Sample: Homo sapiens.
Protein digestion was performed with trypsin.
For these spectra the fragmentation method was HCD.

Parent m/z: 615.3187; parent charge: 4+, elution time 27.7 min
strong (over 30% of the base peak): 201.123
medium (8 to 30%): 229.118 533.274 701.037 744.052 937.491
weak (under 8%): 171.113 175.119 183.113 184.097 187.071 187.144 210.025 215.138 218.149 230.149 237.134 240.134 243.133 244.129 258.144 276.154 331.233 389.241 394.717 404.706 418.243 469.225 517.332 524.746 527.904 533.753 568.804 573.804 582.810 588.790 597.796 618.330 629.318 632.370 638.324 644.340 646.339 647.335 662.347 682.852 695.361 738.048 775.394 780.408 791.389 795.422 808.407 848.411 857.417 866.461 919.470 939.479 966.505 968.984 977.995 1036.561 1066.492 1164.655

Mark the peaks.
mz,ion
276.154,y2 +EK
389.241,y3 +L
517.332,y4 +K
632.370,y5 +D
795.422,y6 +Y
866.461,y7 +A
937.491,y8 +A
1036.561,y9 +V
1164.655,y10 +K
780.408,y13^2 +HEE
644.340,y16^3 +SQR
701.037,y18^3 +GL
744.052,y19^3 +E
229.118,b2 +DL
258.144,y2-18
201.123,a2
171.113,internal GL
187.071,internal EG
215.138,internal LE-28
243.133,internal LE
244.129,internal DK

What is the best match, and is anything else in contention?
DLEGLSQRHEEKVAAYDKLEK, firm

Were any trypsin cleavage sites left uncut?
3, located after R8, K12 and K18.